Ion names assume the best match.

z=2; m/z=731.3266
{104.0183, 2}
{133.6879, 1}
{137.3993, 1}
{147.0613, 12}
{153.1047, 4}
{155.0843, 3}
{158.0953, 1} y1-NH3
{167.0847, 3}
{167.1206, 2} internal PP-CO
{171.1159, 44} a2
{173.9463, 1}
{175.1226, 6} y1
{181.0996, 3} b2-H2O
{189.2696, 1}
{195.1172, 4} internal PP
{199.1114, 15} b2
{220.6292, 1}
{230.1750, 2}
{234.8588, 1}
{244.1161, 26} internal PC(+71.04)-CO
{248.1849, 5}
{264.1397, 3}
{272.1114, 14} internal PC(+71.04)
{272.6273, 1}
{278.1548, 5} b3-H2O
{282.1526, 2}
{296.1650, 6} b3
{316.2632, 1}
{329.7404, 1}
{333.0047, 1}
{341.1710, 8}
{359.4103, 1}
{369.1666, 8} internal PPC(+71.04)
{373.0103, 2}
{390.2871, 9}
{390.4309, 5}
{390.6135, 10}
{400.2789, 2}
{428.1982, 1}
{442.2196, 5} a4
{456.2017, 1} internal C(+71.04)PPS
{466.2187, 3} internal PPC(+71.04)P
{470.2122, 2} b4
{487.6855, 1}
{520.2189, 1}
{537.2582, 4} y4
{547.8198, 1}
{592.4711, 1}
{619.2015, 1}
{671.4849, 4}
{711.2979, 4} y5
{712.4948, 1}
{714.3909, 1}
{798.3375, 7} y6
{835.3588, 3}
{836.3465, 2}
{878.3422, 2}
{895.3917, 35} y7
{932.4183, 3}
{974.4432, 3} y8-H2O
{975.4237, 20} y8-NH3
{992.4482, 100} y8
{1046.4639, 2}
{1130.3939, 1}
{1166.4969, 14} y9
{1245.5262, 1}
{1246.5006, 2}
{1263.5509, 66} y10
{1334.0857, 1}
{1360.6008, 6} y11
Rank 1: TPPC(+71.04)PPSC(+71.04)SC(+71.04)TR (confidence 90%)
Calculated mass: 1460.6210 Da
Precursor error: +12.0 ppm
Intensity explained: 78%
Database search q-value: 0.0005
Protein match: Leucine-rich repeat LGI family member 3 (Lgi3, Q8K406)
Position in protein: 36-47
Observed mass: 1460.639 Da

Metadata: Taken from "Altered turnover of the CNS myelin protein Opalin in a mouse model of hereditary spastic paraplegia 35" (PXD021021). Source species: Mus musculus. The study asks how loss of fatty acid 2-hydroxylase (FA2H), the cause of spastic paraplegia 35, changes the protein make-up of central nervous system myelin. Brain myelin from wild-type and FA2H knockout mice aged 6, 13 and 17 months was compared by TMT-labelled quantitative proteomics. Experimental condition: material: brain myelin; mixed conditions: wild type and FA2H knockout at 6, 13 and 17 months. Proteolytic enzyme: trypsin. Data acquired on LTQ Orbitrap Velos. Peaks come from MaxQuant's processed lists, in which most multiply charged fragments are given as 1+.